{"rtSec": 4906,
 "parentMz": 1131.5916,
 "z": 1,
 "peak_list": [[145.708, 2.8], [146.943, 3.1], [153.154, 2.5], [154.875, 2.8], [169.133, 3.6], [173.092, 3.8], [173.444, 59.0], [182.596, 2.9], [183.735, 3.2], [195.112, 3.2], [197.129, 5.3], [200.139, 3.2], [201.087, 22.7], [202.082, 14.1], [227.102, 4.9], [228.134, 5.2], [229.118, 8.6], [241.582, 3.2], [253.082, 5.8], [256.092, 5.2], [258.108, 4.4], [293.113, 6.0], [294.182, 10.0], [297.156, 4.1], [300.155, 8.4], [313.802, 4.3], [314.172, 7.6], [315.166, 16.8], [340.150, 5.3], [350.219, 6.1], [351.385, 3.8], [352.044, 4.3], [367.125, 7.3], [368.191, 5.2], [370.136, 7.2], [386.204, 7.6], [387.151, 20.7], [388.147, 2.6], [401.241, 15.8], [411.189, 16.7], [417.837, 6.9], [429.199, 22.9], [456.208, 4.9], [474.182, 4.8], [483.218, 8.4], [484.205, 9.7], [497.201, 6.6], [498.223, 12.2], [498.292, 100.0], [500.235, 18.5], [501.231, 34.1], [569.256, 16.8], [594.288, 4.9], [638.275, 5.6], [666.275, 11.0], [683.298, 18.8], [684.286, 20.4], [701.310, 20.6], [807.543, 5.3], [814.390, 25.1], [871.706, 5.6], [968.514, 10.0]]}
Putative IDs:
1. AEIDASNIVSL | 99%
Formula: C48H82N12O19; Theoretical neutral mass: 1130.5819 Da; Precursor error: +2.1 ppm; Matched intensity: 31%; Cleavages seen: 6 of 10; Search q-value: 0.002; Source protein: Protein NPAT (NPAT, Q14207); Position in protein: 730-740; Order taken from the database: A1-E2, S6-N7, V9-L11
Fragment annotation: 201.087 b2, 314.172 b3, 429.199 b4, 500.235 b5, 701.310 b7, 814.390 b8, 569.256 b6-H2O, 683.298 b7-H2O, 684.286 b7-NH3, 173.092 a2, 297.156 int. SNI-H2O, 300.155 int. IDA, 315.166 int. SNI, 386.204 int. ASNI, 388.147 int. DASN

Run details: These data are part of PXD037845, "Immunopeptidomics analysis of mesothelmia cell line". organism=Homo sapiens. No protease was added before measurement. Acquisition was done on Orbitrap Fusion.